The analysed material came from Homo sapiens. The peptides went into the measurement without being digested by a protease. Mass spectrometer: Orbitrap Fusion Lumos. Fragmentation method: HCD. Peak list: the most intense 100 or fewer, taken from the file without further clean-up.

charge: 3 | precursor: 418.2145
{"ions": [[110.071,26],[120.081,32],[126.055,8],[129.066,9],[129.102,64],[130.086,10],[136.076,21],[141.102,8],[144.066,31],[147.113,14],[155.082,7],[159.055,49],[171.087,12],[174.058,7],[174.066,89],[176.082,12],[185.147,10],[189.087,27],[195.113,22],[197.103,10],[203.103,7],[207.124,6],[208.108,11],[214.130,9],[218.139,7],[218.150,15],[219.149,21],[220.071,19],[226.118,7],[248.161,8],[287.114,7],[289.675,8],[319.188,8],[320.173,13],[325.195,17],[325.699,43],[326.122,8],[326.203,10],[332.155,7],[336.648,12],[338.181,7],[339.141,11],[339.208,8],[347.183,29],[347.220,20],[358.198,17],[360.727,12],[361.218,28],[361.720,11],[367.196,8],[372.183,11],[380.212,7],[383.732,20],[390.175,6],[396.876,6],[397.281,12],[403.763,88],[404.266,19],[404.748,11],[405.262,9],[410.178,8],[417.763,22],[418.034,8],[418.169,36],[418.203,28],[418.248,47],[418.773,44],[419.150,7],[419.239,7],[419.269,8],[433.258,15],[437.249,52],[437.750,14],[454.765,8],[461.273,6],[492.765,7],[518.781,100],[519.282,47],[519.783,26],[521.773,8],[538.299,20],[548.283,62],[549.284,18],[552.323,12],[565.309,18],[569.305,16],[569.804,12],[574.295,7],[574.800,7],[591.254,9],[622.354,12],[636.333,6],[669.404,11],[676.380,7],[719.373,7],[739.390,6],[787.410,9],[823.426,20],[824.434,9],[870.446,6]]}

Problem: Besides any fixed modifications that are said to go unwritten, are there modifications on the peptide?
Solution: No, none to report.

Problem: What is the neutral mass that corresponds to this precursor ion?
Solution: 1251.622 Da, obtained as 3 × (m/z − 1.00728).

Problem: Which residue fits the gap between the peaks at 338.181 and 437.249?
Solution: The spacing of 99.068 matches valine (V), whose residue mass is 99.068.

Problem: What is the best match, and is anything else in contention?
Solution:
1. DTGRPSTTVRY | high, 99%

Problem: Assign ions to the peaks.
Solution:
136.076 → imm. Y
189.087 → a_2
320.173 → y_5++
338.181 → y_2
419.239 → y_3-H2O
437.249 → y_3
518.781 → y_9++
519.282 → y_9++ iso1
519.783 → y_9++ iso2
538.299 → y_4
569.305 → y_10++
569.804 → y_10++ iso1
823.426 → y_7
824.434 → y_7 iso1